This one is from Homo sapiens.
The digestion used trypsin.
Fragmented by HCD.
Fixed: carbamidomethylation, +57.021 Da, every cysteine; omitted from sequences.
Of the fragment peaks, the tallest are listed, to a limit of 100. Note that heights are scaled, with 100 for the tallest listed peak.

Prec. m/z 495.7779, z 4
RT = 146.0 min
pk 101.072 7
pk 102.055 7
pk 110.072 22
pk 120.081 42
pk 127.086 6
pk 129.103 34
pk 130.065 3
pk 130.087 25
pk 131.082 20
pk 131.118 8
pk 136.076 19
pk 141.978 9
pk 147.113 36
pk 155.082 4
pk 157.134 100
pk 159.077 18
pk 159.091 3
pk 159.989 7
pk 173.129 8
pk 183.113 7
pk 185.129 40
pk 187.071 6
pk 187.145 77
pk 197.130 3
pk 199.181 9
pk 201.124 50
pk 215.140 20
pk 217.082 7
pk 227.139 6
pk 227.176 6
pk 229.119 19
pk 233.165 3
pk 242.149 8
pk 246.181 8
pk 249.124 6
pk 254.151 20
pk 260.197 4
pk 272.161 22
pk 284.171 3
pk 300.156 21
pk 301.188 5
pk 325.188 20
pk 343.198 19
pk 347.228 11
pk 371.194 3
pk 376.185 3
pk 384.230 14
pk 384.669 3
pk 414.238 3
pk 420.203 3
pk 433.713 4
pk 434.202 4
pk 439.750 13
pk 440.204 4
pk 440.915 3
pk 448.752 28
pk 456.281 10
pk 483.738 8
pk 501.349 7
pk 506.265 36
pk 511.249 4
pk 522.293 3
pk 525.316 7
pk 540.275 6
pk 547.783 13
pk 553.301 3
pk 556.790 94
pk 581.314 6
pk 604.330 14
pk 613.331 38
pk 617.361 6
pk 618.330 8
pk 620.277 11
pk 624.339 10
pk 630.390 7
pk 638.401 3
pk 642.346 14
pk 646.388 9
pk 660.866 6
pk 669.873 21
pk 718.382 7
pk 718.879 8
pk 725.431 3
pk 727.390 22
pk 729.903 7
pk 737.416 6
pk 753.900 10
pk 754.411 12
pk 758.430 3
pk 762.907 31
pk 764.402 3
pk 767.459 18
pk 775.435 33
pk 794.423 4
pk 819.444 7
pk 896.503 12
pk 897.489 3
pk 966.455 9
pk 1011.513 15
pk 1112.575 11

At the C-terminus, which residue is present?
Lysine, i.e. K.

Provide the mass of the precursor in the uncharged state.
1979.082 Da, calculated as (m/z − 1.00728) × 4.

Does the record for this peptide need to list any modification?
The answer is yes: deamidation on N11.

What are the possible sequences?
ALSAIADLLTN[Deamidated]EHERVVK, secure, 99%

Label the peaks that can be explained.
102.055 immonium E
110.072 immonium H
129.103 y1-H2O
130.087 y1-NH3
131.082 internal-SA-CO
147.113 y1
157.134 a2
159.077 internal-SA
173.129 y3++
183.113 internal-LS-H2O
185.129 b2
187.071 internal-AD
187.145 internal-LT-CO
197.130 internal-LT-H2O
199.181 internal-LL-CO
201.124 internal-LS
215.140 internal-LT
217.082 internal-TN[Deamidated]
227.176 internal-LL
229.119 internal-DL
246.181 y2
254.151 b3-H2O
272.161 b3
300.156 internal-IAD
325.188 b4-H2O
343.198 b4
371.194 internal-AIAD
384.230 y6++
439.750 y7-H2O++
448.752 y7++
456.281 b5
501.349 y4
506.265 y8++
547.783 y9-H2O++
556.790 y9++
604.330 y10-H2O++
613.331 y10++
624.339 b7-H2O
630.390 y5
642.346 b7
660.866 y11-H2O++
669.873 y11++
718.382 y12-H2O++
718.879 y12-NH3++
727.390 y12++
737.416 b8-H2O
753.900 y13-H2O++
762.907 y13++
767.459 y6
819.444 y14++
896.503 y7
1011.513 y8
1112.575 y9

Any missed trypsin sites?
It contains 1, located after R15.

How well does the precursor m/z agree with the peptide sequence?
The deviation from the calculated m/z of 495.7745 is +6.9 ppm.

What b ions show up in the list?
b2, b3, b4, b5 and b7.

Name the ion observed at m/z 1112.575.
The signal at m/z 1112.575 corresponds to y9, namely the last 9 residues (TNEHERVVK), charge 1+.